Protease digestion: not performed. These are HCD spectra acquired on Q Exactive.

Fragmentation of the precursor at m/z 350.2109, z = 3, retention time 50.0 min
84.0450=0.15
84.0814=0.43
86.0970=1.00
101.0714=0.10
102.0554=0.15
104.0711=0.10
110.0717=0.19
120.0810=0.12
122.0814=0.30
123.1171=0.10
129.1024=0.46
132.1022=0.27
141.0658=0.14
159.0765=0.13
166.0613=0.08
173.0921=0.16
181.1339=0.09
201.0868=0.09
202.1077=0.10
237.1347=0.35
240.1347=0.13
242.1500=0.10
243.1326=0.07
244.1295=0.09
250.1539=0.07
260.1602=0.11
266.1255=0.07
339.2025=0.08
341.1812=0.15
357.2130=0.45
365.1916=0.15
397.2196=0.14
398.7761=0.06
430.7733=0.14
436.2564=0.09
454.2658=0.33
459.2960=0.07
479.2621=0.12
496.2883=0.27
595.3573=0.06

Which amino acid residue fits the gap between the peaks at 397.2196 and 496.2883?
Gap: 99.0687 | Match: valine (V) | Residue mass: 99.0684

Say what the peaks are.
132.10: y1, 260.16: y2, 397.22: y3, 496.29: y4, 595.36: y5, 244.13: b2, 357.21: b3, 454.27: b4, 242.15: y2-H2O, 243.13: y2-NH3, 479.26: y4-NH3, 240.13: y4-NH3++, 339.20: b3-H2O, 436.26: b4-H2O, 237.13: int. VH, 266.13: int. HQ, 365.19: int. VHQ, 84.05: Q-NH3 immonium, 84.08: K-NH3 immonium, 86.10: L/I immonium, 101.07: Q immonium, 110.07: H immonium

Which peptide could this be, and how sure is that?
KDIPVVHQL
Confidence in the match: very strong, 99%